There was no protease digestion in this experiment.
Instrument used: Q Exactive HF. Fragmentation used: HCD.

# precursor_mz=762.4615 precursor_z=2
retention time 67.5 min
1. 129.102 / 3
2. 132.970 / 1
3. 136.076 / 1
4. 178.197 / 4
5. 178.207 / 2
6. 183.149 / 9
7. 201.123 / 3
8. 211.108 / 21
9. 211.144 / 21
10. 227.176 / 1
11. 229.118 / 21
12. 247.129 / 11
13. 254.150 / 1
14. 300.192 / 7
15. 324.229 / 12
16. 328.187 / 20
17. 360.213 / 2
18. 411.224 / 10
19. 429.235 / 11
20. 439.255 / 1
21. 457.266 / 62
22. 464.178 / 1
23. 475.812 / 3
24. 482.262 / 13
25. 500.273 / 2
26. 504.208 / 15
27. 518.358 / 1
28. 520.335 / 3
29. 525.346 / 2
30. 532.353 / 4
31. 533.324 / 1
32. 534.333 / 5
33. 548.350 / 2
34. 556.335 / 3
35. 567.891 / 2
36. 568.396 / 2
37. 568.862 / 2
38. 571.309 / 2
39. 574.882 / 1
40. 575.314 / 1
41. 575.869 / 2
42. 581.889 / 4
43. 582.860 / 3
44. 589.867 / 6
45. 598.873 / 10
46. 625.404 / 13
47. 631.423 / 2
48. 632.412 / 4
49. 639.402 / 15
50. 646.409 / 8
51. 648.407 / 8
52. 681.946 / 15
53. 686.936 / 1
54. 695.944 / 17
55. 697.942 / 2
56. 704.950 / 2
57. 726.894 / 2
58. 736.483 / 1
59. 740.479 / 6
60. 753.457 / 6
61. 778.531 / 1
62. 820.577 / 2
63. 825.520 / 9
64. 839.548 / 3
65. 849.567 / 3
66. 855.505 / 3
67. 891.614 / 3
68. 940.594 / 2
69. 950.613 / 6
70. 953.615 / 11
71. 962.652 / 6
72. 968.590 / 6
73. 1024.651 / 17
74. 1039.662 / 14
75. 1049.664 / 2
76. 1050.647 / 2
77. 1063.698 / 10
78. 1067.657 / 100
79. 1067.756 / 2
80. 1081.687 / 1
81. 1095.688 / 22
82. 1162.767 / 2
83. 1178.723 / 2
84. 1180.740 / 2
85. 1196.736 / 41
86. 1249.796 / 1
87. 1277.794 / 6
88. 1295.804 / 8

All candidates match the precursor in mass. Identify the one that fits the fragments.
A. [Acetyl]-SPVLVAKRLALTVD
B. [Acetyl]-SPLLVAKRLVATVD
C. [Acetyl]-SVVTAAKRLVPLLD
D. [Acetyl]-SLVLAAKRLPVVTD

Which one? C, [Acetyl]-SVVTAAKRLVPLLD. Matched b and y ions by option: 4 for A, 3 for B, 27 for C and 2 for D.

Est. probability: 99%
Peak labels:
1067.657	b10
457.266	y4
1196.736	y11
1095.688	y10
211.144	int(PL)
211.108	b2-H2O
229.118	b2
328.187	b3
1024.651	y9
695.944	b13++
639.402	b12++
1039.662	a10
482.262	b5-H2O
324.229	int(PLL)
429.235	b4
247.129	y2
953.615	y8
411.224	b4-H2O
598.873	y11++
183.149	int(PL-CO)
825.520	y7
1295.804	y12
648.407	y12++
300.192	a3
968.590	b9
753.457	parent-H2O++
589.867	y11-H2O++
1277.794	b12
534.333	b10++
582.860	b11++
201.123	a2
556.335	y5
855.505	b8
571.309	b6
697.942	y13++
940.594	a9
548.350	y10++
500.273	b5
360.213	y3
1178.723	y11-H2O
227.176	int(LL)
439.255	y4-H2O
686.936	b13-H2O++
1249.796	a12